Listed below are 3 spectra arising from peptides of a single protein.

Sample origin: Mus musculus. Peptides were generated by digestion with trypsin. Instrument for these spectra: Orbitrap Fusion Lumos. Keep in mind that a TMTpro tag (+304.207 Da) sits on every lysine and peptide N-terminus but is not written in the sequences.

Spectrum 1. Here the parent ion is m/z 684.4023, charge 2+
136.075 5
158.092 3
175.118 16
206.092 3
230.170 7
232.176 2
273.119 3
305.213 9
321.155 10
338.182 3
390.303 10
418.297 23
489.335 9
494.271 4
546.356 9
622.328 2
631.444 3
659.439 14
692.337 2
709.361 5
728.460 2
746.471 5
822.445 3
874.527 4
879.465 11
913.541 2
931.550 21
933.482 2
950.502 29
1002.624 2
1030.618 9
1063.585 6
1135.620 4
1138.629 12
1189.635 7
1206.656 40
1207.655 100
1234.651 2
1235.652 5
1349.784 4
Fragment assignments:
175.118 y1
338.182 y2
494.271 y4
622.328 y5
709.361 y6
822.445 y7
879.465 y8
950.502 y9
418.297 b1
489.335 b2
546.356 b3
659.439 b4
746.471 b5
874.527 b6
931.550 b7
1030.618 b8
158.092 y1-17
321.155 y2-17
692.337 y6-17
933.482 y9-17
728.460 b5-18
913.541 b7-18
390.303 a1
631.444 a4
1002.624 a8
273.119 internal SQG
136.075 imm(Y)
305.213 cleaved tag
Plausible peptides:
  LAGISQGVYR, very high, 99%

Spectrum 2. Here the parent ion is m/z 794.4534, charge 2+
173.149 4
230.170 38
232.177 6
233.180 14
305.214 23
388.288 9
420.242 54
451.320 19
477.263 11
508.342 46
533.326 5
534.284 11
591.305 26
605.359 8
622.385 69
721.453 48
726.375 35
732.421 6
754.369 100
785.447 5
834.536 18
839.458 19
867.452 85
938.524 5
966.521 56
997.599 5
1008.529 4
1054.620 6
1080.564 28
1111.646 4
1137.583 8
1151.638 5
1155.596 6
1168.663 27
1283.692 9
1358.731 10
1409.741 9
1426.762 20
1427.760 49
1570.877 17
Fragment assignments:
451.320 y1
508.342 y2
622.385 y3
721.453 y4
834.536 y5
997.599 y6
1054.620 y7
1111.646 y8
1168.663 y9
420.242 b1
477.263 b2
534.284 b3
591.305 b4
754.369 b5
867.452 b6
966.521 b7
1080.564 b8
1137.583 b9
605.359 y3-17
1151.638 y9-17
726.375 a5
839.458 a6
938.524 a7
785.447 prec-18(2+)
305.214 cleaved tag
Plausible peptides:
  DGGGYIVNGK, very high, 99%

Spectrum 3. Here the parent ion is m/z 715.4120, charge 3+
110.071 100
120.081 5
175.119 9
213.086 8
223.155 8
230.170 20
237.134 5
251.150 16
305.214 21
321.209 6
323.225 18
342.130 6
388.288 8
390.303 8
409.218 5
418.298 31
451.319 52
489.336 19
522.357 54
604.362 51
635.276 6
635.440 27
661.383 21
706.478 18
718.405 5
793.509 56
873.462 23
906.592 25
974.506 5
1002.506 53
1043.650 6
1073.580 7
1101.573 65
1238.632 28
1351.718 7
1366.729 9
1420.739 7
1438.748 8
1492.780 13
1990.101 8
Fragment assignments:
451.319 y1
522.357 y2
635.440 y3
706.478 y4
793.509 y5
906.592 y6
1043.650 y7
418.298 b1
489.336 b2
604.362 b3
661.383 b4
873.462 b6
1002.506 b7
1101.573 b8
1238.632 b9
1351.718 b10
1438.748 b11
1420.739 b11-18
390.303 a1
974.506 a7
1073.580 a8
213.086 internal PD
223.155 internal HL-28
237.134 internal VH
251.150 internal HL
342.130 internal PDE
409.218 internal HLSA
110.071 imm(H)
305.214 cleaved tag
Plausible peptides:
  LADGPDEVHLSAIAK, very high, 99%

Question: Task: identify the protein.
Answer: Acyl-CoA dehydrogenase family member 11 (Acad11, Q80XL6).

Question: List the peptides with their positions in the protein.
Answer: LAGISQGVYR (315-324), DGGGYIVNGK (525-534), LADGPDEVHLSAIAK (751-765).

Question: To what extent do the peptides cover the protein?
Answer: Of 779 residues, they cover 35 (4%).